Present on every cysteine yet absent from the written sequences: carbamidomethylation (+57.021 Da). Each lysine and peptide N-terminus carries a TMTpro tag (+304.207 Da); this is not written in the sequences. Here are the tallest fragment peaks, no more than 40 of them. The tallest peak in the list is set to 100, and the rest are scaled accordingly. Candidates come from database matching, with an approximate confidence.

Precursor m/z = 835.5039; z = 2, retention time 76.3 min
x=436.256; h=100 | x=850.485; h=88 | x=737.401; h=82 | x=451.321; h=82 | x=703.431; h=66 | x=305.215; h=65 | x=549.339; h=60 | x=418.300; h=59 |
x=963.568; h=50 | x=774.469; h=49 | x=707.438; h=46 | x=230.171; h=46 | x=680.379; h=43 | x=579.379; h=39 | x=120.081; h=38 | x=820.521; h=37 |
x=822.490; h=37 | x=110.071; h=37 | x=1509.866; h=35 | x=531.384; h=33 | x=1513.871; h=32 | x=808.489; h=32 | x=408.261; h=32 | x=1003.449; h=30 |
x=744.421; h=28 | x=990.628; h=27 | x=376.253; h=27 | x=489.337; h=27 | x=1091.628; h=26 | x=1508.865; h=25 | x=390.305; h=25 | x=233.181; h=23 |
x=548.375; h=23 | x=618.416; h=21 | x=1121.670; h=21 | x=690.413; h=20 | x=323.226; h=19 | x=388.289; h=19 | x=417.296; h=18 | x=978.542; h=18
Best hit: MIMGIIQQK
Estimated confidence: near certain
Lower-ranked matches: none
Modifications: only the fixed ones
Formula: C62[13C]14H134N14[15N]4O18S2
Calculated monoisotopic mass: 1668.9916 Da
Mass error: +1.0 ppm
Cleavages seen: 8 of 8
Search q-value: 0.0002
Protein match: Protein transport protein Sec24D (SEC24D, O94855)
Residues: 972-980
Precursor neutral mass: 1668.993 Da
Residues whose order the peaks leave open: none
Peak labels: 436.256 b1, 850.485 b5, 737.401 b4, 451.321 y1, 305.215 whole tag, 549.339 b2, 963.568 b6, 707.438 y3, 680.379 b3, 579.379 y2, 820.521 y4, 822.490 a5, 408.261 a1, 990.628 y6, 1091.628 b7, 1121.670 y7, 690.413 y3-NH3

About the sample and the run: Sample from Homo sapiens. The enzyme used for digestion was trypsin. The data were collected using HCD fragmentation.